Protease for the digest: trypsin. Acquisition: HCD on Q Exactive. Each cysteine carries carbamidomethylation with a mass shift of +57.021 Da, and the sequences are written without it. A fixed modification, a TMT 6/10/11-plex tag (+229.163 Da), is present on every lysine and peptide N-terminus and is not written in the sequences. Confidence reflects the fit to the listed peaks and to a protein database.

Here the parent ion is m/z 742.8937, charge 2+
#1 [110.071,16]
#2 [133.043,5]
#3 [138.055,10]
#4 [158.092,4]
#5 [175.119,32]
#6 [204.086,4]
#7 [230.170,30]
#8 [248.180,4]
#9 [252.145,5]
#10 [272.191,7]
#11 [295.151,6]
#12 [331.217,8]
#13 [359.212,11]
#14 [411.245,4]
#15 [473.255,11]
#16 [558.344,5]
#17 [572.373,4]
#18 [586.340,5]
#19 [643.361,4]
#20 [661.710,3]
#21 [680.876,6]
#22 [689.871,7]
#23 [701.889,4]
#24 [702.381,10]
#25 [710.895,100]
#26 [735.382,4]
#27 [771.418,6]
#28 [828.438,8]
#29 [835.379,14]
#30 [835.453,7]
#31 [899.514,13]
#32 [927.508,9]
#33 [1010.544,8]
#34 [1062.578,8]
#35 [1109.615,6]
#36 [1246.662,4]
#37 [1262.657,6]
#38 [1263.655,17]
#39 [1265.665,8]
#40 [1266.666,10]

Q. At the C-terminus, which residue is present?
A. R (arginine).

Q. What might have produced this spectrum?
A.
- ENLGQGVM(+15.99)VHR (secure)

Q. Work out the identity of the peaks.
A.
110.071,Imm-H
158.092,y1-NH3
175.119,y1
230.170,cleaved tag
295.151,y2-NH3
331.217,a1
359.212,b1
411.245,y3
473.255,b2
558.344,a3
586.340,b3
643.361,b4
710.895,precursor-CH4SO^2
771.418,b5
828.438,b6
835.453,y8-CH4SO
899.514,a7
927.508,b7
1010.544,b8-CH4SO
1062.578,y10-CH4SO
1109.615,b9-CH4SO

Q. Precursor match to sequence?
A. Compared with the calculated m/z (742.8957), the error amounts to -2.7 ppm.

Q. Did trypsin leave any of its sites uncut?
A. None present.